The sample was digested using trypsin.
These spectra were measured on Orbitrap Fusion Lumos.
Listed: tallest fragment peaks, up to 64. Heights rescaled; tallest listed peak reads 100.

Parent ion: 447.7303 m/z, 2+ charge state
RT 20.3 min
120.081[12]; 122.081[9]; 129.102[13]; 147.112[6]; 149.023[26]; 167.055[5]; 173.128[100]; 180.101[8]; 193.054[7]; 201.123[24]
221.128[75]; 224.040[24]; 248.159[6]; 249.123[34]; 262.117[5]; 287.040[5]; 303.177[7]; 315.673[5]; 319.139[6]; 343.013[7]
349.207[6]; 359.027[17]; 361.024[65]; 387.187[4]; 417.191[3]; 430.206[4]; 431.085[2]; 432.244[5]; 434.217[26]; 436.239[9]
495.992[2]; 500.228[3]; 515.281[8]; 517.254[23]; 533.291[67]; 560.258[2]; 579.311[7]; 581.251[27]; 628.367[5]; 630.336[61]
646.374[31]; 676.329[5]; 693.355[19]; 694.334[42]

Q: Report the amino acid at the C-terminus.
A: R (arginine).

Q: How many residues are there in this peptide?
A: Number of residues: 8.

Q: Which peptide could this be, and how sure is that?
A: TVLM[+15.9949]MGAR
Est. probability: 98%

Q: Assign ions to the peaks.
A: a2 at 173.128, b2 at 201.123, y3 at 303.177, y4-17 at 417.191, y4 at 434.217, y5-64 at 517.254, y5 at 581.251, y6-64 at 630.336, y6 at 694.334

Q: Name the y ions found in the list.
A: y3, y4, y5 and y6.